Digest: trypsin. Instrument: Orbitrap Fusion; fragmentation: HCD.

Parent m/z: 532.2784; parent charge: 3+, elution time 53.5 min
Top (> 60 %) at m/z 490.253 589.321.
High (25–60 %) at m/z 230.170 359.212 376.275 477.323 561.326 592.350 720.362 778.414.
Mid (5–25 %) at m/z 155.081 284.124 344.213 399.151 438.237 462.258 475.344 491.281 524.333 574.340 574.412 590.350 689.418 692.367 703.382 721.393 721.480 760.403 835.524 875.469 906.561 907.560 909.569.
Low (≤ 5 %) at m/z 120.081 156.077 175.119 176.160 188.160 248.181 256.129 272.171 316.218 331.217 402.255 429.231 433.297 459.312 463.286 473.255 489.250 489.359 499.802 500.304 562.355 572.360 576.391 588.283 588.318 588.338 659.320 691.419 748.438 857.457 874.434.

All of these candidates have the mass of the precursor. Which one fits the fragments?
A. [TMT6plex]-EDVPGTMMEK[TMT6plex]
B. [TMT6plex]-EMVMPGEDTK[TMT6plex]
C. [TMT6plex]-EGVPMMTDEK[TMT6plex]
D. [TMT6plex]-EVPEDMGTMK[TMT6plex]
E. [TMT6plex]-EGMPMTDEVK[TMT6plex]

[TMT6plex]-EMVMPGEDTK[TMT6plex] (B).

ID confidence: 0.99
Fragment assignments: 589.321 b3, 490.253 b2, 376.275 y1, 720.362 b4, 477.323 y2, 778.414 y5, 230.170 cleaved tag, 592.350 y3, 561.326 a3, 359.212 b1, 875.469 y6, 155.081 internal PG, 438.237 y6 2+, 284.124 internal PGE, 721.393 y4, 399.151 internal PGED, 462.258 a2, 760.403 y5-H2O, 692.367 a4, 574.340 y3-H2O, 703.382 y4-H2O, 331.217 a1, 429.231 y6-H2O 2+, 874.434 b6, 857.457 y6-H2O, 459.312 y2-H2O